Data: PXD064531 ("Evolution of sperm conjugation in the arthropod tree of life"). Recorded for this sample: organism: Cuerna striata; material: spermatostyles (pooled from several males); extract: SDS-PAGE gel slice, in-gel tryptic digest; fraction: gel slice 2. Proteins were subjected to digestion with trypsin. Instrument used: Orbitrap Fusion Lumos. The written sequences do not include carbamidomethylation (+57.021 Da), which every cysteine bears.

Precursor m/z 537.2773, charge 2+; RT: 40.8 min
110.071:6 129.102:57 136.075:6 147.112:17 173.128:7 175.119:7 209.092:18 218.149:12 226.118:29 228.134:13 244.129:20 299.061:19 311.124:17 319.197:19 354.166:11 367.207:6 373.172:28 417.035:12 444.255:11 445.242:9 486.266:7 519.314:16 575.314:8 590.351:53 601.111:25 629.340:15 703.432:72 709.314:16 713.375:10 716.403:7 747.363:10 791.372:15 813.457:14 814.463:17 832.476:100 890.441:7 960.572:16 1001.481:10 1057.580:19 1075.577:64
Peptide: [Gln->pyro-Glu]-QLHHLTEGR (90%)
Calculated mass: 1072.5414 Da | Error: -1.3 ppm | Share of listed intensity explained: 4% | Bonds covered: 3 of 8 | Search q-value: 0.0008
Fragment matches:
110.07 immonium H
175.12 y1
575.31 y5
713.38 b6